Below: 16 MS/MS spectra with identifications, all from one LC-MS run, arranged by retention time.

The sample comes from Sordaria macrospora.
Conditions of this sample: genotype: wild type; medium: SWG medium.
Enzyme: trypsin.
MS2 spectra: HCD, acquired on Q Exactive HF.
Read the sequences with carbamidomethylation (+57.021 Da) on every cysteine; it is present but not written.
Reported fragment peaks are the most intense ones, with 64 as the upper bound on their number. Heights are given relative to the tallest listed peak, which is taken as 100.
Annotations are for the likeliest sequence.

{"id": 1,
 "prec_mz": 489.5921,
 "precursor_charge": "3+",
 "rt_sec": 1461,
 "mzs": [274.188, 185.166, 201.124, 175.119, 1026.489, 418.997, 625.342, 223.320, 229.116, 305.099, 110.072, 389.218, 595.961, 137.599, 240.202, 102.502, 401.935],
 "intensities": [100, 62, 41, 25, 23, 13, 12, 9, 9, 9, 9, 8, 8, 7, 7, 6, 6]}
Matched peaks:
y1 +R	175.119
y2 +V	274.188
y2++	137.599
y3 +D	389.218
y5 +HV	625.342
y9	1026.489
a2	185.166
immonium H	110.072
Putative peptide: IVDLGSQEHVDVR
Confidence: 0.90

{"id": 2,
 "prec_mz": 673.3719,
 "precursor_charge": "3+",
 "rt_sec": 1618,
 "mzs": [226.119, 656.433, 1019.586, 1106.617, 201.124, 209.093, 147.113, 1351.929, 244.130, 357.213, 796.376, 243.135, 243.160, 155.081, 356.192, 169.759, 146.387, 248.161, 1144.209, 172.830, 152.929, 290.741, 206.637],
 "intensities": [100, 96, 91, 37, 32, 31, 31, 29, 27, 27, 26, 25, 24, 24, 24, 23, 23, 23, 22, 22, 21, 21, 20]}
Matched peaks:
y1 +K	147.113
y2 +T	248.161
y6	656.433
y9 +PEH	1019.586
y10 +S	1106.617
b2 +DK	244.130
b3 +L	357.213
b2-H2O	226.119
b8-NH3	796.376
int(LE)	243.135
int(AANV)	356.192
Putative peptide: DKLEAAANVSPEHPVVITK
Confidence: 0.90

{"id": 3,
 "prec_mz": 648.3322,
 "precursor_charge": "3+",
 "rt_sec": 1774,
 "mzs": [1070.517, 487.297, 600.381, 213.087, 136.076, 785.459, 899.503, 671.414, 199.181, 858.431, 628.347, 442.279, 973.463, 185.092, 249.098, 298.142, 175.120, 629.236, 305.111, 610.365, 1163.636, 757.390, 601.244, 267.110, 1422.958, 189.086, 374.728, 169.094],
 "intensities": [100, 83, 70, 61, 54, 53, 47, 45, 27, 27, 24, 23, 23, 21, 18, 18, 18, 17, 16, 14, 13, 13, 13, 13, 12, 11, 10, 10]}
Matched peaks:
y1 +R	175.120
y4 +AQL	487.297
y5 +I	600.381
y6 +A	671.414
y7 +N	785.459
y8 +N	899.503
b2 +EH	267.110
b2-H2O	249.098
b5-H2O	629.236
Putative peptide: EHDQHVANLNNAIAQLR
Confidence: 0.90

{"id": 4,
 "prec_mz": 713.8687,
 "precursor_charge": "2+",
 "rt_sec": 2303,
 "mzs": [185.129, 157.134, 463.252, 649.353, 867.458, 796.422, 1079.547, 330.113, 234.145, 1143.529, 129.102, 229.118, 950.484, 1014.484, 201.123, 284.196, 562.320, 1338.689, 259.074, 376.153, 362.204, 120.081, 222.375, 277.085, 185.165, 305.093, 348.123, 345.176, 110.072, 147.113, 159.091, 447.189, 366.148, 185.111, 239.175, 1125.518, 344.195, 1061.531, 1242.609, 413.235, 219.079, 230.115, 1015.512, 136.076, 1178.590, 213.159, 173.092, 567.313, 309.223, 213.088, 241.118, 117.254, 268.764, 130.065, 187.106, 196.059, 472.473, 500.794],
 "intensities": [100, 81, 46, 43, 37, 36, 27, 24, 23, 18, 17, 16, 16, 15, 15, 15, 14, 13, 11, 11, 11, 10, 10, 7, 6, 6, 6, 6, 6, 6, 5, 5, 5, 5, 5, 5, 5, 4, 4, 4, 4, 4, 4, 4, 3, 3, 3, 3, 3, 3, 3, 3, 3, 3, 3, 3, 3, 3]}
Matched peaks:
y1 +K	147.113
y2 +S	234.145
y3 +Q	362.204
y4 +T	463.252
y5 +V	562.320
y6 +S	649.353
y7 +F	796.422
y8 +A	867.458
y9 +M[+15.9949]	1014.484
y10 +E	1143.529
y11 +V	1242.609
b2 +AL	185.129
b3 +V	284.196
y1-H2O	129.102
y3-H2O	344.195
y3-NH3	345.176
y10-H2O	1125.518
b6-CH4SO	567.313
a2	157.134
int(LV-CO)	185.165
int(SV)	187.106
int(VT)	201.123
int(LV)	213.159
int(M[+15.9949]A)	219.079
int(VE)	229.118
int(TQ)	230.115
int(EM[+15.9949]-H2O)	259.074
int(EM[+15.9949])	277.085
int(EM[+15.9949]A-H2O)	330.113
int(EM[+15.9949]A)	348.123
int(M[+15.9949]AF)	366.148
int(VEM[+15.9949])	376.153
int(VEM[+15.9949]A)	447.189
immonium F	120.081
Putative peptide: ALVEM[+15.9949]AFSVTQSK
Confidence: 0.99

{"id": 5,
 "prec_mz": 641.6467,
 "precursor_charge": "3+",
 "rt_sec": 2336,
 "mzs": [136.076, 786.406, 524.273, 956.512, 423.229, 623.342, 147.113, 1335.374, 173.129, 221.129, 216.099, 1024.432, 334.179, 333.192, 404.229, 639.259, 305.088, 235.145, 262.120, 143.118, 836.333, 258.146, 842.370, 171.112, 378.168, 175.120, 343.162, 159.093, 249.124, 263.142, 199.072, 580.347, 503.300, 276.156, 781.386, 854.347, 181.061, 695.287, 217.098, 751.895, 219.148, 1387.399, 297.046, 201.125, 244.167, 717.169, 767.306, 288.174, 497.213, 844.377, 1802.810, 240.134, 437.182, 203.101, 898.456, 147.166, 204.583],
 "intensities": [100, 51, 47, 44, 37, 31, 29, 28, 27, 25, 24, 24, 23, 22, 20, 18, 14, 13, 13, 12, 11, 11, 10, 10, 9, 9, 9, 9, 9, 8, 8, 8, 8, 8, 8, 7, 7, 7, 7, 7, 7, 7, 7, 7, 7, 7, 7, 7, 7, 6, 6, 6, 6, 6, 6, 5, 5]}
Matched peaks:
y1 +K	147.113
y2 +E	276.156
y3 +F	423.229
y4 +T	524.273
y5 +V	623.342
y6 +Y	786.406
y8 +GI	956.512
b2 +SQ	216.099
b7	767.306
b8 +S	854.347
y2-H2O	258.146
b2-NH3	199.072
b8-H2O	836.333
int(LG-CO)	143.118
int(LG)	171.112
int(SL-CO)	173.129
int(SL)	201.125
int(TF-CO)	221.129
int(YV-CO)	235.145
int(TF)	249.124
int(YV)	263.142
int(GIY)	334.179
int(TFE)	378.168
immonium Y	136.076
Putative peptide: SQDGHNQSLGIYVTFEK
Confidence: 0.99

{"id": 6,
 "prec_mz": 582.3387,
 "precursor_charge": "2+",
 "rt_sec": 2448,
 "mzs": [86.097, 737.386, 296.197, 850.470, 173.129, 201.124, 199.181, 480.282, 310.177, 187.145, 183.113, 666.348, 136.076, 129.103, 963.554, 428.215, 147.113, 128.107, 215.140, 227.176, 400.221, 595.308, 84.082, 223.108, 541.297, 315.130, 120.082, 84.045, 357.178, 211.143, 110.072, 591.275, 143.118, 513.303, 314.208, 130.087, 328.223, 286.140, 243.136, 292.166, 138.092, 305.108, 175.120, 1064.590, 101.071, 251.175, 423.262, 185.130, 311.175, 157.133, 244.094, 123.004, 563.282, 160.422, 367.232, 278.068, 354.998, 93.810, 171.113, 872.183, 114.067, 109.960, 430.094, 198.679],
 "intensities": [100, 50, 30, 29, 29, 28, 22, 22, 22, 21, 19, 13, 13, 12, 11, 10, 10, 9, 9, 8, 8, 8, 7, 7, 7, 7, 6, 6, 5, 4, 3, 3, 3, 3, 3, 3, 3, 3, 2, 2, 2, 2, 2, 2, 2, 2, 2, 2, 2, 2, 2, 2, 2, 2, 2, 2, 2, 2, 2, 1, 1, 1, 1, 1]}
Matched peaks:
y1 +K	147.113
y2 +Y	310.177
y3 +L	423.262
y4 +G	480.282
y5 +D	595.308
y6 +A	666.348
y7 +A	737.386
y8 +I	850.470
y9 +I	963.554
b2 +VT	201.124
b3 +I	314.208
y1-H2O	129.103
y1-NH3	130.087
y2-H2O	292.166
b2-H2O	183.113
b3-H2O	296.197
a2	173.129
int(GL-CO)	143.118
int(IA-CO)	157.133
int(GL)	171.113
int(IA)	185.130
int(TI-CO)	187.145
int(II-CO)	199.181
int(TI)	215.140
int(II)	227.176
int(ADG)	244.094
int(DGL)	286.140
int(AADG)	315.130
int(TII)	328.223
int(ADGL)	357.178
immonium K-NH3	84.082
immonium L/I	86.097
immonium Y	136.076
Putative peptide: VTIIAADGLYK
Confidence: 0.99

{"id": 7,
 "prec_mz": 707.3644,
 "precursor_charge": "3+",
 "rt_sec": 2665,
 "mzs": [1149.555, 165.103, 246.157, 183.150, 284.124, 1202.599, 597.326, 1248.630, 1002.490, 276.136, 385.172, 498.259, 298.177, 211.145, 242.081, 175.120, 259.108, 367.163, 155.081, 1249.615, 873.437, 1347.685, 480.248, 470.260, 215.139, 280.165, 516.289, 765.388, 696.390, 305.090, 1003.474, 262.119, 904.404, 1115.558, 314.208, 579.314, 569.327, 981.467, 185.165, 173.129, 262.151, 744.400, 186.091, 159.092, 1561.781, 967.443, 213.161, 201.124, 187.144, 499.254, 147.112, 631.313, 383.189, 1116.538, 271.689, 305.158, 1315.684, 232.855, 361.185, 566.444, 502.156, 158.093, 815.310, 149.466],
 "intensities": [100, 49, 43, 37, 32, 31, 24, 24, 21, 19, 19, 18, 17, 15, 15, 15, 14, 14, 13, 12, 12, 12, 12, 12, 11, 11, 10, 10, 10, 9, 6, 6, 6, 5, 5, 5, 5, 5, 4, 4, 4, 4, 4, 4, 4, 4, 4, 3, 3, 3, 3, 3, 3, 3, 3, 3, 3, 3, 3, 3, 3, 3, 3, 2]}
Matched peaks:
y1 +R	175.120
y2 +A	246.157
y3 +D	361.185
y6 +KEF	765.388
y8 +TD	981.467
y10 +PA	1149.555
y11 +V	1248.630
y12 +V	1347.685
b2 +FQ	276.136
y1-NH3	158.093
b2-NH3	259.108
int(PGE)	284.124
int(TLV)	314.208
int(PGET)	385.172
int(PGETL)	498.259
int(PGETLV)	597.326
Putative peptide: FQPGETLVVPATDKEFDAR
Confidence: 0.99

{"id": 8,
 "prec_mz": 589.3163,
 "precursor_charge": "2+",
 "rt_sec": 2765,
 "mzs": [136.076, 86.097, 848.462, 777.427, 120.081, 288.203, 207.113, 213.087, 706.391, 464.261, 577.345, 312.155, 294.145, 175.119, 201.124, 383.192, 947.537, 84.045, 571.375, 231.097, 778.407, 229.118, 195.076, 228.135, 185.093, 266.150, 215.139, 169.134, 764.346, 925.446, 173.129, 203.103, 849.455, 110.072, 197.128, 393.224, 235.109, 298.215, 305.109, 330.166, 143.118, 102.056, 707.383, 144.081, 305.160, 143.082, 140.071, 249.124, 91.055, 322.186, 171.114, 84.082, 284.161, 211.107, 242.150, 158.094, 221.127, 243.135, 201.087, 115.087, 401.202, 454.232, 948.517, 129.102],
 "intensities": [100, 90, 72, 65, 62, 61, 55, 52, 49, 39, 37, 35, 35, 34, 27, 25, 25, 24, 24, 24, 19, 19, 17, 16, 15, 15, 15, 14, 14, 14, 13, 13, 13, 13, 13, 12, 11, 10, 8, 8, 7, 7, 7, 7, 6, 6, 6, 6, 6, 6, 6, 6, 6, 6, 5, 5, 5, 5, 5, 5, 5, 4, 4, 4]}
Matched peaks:
y1 +R	175.119
y2 +F	322.186
y3 +A	393.224
y4 +A	464.261
y5 +I	577.345
y6 +E	706.391
y7 +A	777.427
y8 +A	848.462
y9 +V	947.537
b2 +ET	231.097
b3 +V	330.166
b4 +A	401.202
y1-NH3	158.094
y2-NH3	305.160
b2-H2O	213.087
b3-H2O	312.155
b4-H2O	383.192
b5-H2O	454.232
a1	102.056
a2	203.103
int(AA-CO)	115.087
int(AA)	143.082
int(VA-CO)	143.118
int(VA)	171.114
int(TV-CO)	173.129
int(AE)	201.087
int(TV)	201.124
int(EI-CO)	215.139
int(VAA)	242.150
int(EI)	243.135
immonium E-H2O	84.045
immonium L/I	86.097
immonium F	120.081
Putative peptide: ETVAAEIAAFR
Confidence: 0.99

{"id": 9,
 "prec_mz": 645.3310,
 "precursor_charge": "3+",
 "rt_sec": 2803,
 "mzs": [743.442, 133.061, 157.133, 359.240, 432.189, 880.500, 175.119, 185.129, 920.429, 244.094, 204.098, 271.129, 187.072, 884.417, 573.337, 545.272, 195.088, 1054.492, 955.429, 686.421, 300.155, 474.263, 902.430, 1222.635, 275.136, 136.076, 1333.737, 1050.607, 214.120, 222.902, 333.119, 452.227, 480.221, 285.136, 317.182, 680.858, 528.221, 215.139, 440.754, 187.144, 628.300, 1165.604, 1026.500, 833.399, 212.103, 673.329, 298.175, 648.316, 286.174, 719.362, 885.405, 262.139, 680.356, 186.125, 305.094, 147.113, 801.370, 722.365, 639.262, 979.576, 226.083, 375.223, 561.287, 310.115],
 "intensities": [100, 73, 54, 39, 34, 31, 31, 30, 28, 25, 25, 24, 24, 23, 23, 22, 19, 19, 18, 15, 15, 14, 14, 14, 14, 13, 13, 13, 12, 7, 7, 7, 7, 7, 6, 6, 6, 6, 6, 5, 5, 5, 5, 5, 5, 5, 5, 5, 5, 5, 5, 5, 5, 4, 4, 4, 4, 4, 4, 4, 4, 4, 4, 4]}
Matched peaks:
y1 +R	175.119
y3 +AL	359.240
y4 +D	474.263
y5 +V	573.337
y6 +L	686.421
y7 +G	743.442
y8 +H	880.500
y8++	440.754
y9 +V	979.576
y10 +A	1050.607
y13++ +HGD	680.356
b2 +AL	185.129
b3 +D	300.155
b9	955.429
b10 +V	1054.492
a2	157.133
a10	1026.500
int(DA)	187.072
int(HG)	195.088
int(DQ)	244.094
int(FH)	285.136
int(HGD)	310.115
int(DQFH)	528.221
y13++ isotope	680.858
Putative peptide: ALDQFHGDAVHGLVDALR
Confidence: 0.90

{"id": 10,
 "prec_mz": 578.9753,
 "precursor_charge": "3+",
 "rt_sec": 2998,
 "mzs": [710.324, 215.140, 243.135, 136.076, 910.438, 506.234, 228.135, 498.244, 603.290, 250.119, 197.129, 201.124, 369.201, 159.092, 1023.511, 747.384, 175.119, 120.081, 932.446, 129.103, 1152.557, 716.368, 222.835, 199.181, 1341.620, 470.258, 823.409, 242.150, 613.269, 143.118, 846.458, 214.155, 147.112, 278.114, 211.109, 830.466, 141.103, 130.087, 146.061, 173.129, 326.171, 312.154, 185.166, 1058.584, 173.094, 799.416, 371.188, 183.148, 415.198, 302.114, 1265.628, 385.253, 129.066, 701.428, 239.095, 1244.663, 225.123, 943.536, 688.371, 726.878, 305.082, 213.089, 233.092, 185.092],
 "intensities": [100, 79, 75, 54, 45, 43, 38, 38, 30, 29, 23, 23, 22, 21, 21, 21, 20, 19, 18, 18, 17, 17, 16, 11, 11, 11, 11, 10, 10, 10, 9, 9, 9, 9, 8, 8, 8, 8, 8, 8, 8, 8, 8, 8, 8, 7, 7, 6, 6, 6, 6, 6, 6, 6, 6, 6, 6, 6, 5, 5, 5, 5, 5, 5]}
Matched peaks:
y1 +R	175.119
y3 +HG	369.201
y4 +E	498.244
y5 +D	613.269
y6 +P	710.324
y7 +L	823.409
y8 +S	910.438
y9 +I	1023.511
y10 +E	1152.557
y11 +I	1265.628
b2 +LE	243.135
b4 +VQ	470.258
b2-H2O	225.123
a2	215.140
int(IS-CO)	173.129
int(PD-CO)	185.092
int(IS)	201.124
int(PD)	213.089
int(QI-CO)	214.155
int(VQ)	228.135
int(QI)	242.150
int(LPD)	326.171
Putative peptide: LEVQIEISLPDEHGR
Confidence: 0.99

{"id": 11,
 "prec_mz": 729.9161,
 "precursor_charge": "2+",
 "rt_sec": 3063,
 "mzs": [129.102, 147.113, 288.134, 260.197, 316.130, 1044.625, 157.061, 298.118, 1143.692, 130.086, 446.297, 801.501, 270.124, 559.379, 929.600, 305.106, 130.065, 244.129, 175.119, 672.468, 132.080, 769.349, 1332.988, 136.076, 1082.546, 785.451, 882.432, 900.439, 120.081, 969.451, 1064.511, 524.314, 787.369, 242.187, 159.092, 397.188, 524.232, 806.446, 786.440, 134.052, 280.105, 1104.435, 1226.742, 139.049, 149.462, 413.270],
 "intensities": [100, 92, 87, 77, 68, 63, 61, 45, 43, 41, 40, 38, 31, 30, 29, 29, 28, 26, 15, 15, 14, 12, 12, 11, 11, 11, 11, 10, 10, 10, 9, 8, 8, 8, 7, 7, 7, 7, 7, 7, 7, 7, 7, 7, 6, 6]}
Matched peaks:
y1 +K	147.113
y2 +I	260.197
y4 +SV	446.297
y5 +I	559.379
y6 +I	672.468
y7 +E	801.501
y8 +K	929.600
y9 +D	1044.625
y10 +V	1143.692
b2 +EW	316.130
b6	787.369
b7 +I	900.439
y1-H2O	129.102
y1-NH3	130.086
y2-H2O	242.187
b2-H2O	298.118
b3-H2O	397.188
b6-H2O	769.349
b7-H2O	882.432
b9-H2O	1082.546
a2	288.134
int(DK)	244.129
immonium W	159.092
Putative peptide: EWVDKEIISVIK
Confidence: 0.99

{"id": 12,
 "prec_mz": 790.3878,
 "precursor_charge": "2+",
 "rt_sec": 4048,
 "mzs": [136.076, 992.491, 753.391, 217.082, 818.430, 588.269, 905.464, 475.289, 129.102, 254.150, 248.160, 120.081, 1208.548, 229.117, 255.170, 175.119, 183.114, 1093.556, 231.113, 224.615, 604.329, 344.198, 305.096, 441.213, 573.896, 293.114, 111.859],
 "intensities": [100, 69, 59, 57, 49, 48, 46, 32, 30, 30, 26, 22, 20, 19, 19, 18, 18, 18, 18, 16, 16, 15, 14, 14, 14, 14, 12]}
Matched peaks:
y2 +TK	248.160
y4 +NL	475.289
y5 +E	604.329
y7 +DV	818.430
y8 +S	905.464
y9 +S	992.491
y10 +T	1093.556
y11 +D	1208.548
b5	588.269
y1-H2O	129.102
a2	231.113
a3	344.198
int(DT)	217.082
int(LD)	229.117
immonium F	120.081
Putative peptide: [-17.0265]-QFLDTSSDVENLTK
Confidence: 0.90

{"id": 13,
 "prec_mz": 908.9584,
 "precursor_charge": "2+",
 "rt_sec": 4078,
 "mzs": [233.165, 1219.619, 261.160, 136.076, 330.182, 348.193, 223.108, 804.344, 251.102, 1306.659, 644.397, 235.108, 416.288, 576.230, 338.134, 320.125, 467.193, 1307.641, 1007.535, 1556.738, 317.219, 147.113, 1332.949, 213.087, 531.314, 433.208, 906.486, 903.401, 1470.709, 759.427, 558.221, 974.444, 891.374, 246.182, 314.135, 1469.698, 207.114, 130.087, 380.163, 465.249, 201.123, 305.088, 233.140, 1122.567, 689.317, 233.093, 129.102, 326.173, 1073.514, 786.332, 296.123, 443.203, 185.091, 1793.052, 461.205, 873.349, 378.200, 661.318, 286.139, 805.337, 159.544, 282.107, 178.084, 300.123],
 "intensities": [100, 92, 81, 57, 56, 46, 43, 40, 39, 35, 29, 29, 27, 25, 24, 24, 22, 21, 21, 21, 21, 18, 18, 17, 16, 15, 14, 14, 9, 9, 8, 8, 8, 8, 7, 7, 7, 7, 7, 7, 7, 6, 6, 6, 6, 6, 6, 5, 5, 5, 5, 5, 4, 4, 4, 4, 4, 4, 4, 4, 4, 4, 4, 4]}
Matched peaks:
y1 +K	147.113
y2 +V	246.182
y3 +A	317.219
y4 +V	416.288
y5 +D	531.314
y6 +L	644.397
y7 +D	759.427
y8 +F	906.486
y9 +T	1007.535
y10 +D	1122.567
y11 +P	1219.619
y12 +S	1306.659
y13 +Y	1469.698
y14 +S	1556.738
b2 +IF	261.160
b3 +S	348.193
y1-H2O	129.102
y1-NH3	130.087
b3-H2O	330.182
a2	233.165
int(SP)	185.091
int(FS-CO)	207.114
int(PD)	213.087
int(SY-CO)	223.108
int(SY-H2O)	233.093
int(FS)	235.108
int(SY)	251.102
int(DVA)	286.139
int(PDT-H2O)	296.123
int(PDT)	314.135
int(SYS-H2O)	320.125
int(SYS)	338.134
int(PDTF)	461.205
int(PDTFD)	576.230
int(PDTFDL)	689.317
immonium Y	136.076
y13 isotope	1470.709
Putative peptide: IFSYSPDTFDLDVAVK
Confidence: 0.99

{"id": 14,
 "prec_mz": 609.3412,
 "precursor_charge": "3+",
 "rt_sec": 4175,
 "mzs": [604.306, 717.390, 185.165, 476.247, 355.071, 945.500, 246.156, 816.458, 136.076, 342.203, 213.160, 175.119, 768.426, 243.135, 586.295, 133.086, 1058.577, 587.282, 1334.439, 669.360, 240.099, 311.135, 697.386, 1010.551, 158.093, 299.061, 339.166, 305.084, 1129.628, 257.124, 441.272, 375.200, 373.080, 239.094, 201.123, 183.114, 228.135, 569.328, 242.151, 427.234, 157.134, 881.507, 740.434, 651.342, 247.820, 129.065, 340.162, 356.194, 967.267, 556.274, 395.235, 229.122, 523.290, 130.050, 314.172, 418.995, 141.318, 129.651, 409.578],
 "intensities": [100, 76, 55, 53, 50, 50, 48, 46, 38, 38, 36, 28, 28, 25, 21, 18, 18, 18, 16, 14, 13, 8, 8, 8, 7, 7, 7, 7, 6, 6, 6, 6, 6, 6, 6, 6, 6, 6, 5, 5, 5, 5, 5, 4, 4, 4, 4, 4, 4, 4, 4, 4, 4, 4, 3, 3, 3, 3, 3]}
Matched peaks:
y1 +R	175.119
y2 +A	246.156
y3 +E	375.200
y4 +T	476.247
y5 +Q	604.306
y6 +I	717.390
y7 +V	816.458
y8 +E	945.500
y9 +L	1058.577
y10 +A	1129.628
b2 +VL	213.160
b3 +E	342.203
b4 +V	441.272
b5 +Q	569.328
b6 +Q	697.386
b7 +A	768.426
b8 +L	881.507
b9 +E	1010.551
y1-NH3	158.093
y5-H2O	586.295
y5-NH3	587.282
a2	185.165
a7	740.434
int(VQ)	228.135
int(IQ)	242.151
int(LE)	243.135
int(QQ)	257.124
int(ALE)	314.172
int(VQQ)	356.194
int(VQQA)	427.234
Putative peptide: VLEVQQALEVIQTEAR
Confidence: 0.99

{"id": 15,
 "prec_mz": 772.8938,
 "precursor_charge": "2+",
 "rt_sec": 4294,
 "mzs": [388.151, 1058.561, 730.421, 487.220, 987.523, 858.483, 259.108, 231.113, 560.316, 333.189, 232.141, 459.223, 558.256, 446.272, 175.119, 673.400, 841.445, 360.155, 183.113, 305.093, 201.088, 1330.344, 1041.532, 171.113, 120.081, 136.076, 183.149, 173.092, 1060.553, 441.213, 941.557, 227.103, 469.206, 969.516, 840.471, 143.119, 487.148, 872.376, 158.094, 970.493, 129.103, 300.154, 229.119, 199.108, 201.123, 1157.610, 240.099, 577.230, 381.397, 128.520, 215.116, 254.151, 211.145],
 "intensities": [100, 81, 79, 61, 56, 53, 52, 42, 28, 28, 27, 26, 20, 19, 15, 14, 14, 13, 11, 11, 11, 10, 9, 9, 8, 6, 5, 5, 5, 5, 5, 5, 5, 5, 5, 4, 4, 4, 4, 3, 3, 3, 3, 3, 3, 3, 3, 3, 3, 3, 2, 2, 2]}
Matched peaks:
y1 +R	175.119
y2 +G	232.141
y3 +T	333.189
y4 +L	446.272
y5 +N	560.316
y6 +L	673.400
y7 +G	730.421
y8 +Q	858.483
y9 +E	987.523
y10 +A	1058.561
b2 +[-17.0265]-QF	259.108
b3 +E	388.151
b4 +V	487.220
b5 +A	558.256
b8 +EQG	872.376
y1-NH3	158.094
y2-NH3	215.116
y8-H2O	840.471
y9-H2O	969.516
y9-NH3	970.493
y10-NH3	1041.532
b4-H2O	469.206
a2	231.113
a3	360.155
a4	459.223
int(VA-CO)	143.119
int(VA)	171.113
int(AE-CO)	173.092
int(AE)	201.088
int(EV-CO)	201.123
int(EV)	229.119
int(EVA)	300.154
immonium F	120.081
Putative peptide: [-17.0265]-QFEVAEQGLNLTGR
Confidence: 0.99

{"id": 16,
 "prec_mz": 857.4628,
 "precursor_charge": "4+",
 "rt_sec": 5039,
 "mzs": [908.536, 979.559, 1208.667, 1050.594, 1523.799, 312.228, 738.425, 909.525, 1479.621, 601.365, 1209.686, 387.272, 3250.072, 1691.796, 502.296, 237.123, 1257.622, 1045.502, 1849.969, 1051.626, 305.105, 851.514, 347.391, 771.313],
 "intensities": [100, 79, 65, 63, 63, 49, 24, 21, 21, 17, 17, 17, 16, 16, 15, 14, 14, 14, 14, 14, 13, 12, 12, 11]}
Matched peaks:
y3 +LVR	387.272
y4 +D	502.296
y5 +V	601.365
y6 +H	738.425
y7 +L	851.514
y8 +G	908.536
y9 +A	979.559
y10 +A	1050.594
y12 +SA	1208.667
b3 +VIV	312.228
Putative peptide: VIVATYFGDIVHNFDVLPAFSAAAGLHVDLVR
Confidence: 0.90